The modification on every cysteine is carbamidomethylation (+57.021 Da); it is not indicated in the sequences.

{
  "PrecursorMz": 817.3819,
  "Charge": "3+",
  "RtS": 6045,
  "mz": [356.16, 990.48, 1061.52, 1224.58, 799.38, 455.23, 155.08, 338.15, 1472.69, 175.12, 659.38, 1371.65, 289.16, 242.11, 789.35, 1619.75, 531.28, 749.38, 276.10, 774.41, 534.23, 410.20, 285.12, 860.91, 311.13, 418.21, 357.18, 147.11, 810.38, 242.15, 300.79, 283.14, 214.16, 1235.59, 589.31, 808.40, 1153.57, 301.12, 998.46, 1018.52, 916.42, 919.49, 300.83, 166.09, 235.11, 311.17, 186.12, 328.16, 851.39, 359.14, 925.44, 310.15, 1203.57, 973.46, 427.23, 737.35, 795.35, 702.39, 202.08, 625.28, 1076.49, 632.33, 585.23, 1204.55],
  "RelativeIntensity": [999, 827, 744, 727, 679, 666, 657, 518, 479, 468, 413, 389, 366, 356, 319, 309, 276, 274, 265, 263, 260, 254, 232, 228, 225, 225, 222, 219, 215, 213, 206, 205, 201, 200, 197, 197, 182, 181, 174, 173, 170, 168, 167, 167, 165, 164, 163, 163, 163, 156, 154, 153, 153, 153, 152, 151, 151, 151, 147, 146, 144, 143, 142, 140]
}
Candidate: [Delta:H(2)C(2)]-AGSNVM[Oxidation]QTFTFYASEDKLENR [90%]
Calculated mass: 2449.1220 Da
Error: +0.8 ppm
Backbone bonds with an ion: 17 of 20
Neutral mass: 2449.124 Da
Order not shown by the fragments: A1-G2, M6-Q7, S14-E15
Labelled peaks: y1 (175.12), y2 (289.16), y3 (418.21), y4 (531.28), y5 (659.38), y6 (774.41), y8 (990.48), y9 (1061.52), y10 (1224.58), y11 (1371.65), y12 (1472.69), y13 (1619.75), y13++ (810.38), y14++ (860.91), y16++ (998.46), b2 (155.08), b3 (242.11), b4 (356.16), b5 (455.23), y8-NH3 (973.46), y15-NH3++ (916.42), b4-H2O (338.15), b6-NH3 (585.23), a4 (328.16), a5 (427.23), int. SN (202.08), int. M[Oxidation]Q (276.10), int. LEN (357.18)

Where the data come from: Source organism: Rattus norvegicus. Sample details: strain: Sprague-Dawley; material: liver; treatment: disulfiram; dose: 100 mg/kg body weight; medium: standard diet; time: 12 weeks. Proteins were proteolysed with trypsin. Fragmentation: HCD; instrument: Q Exactive.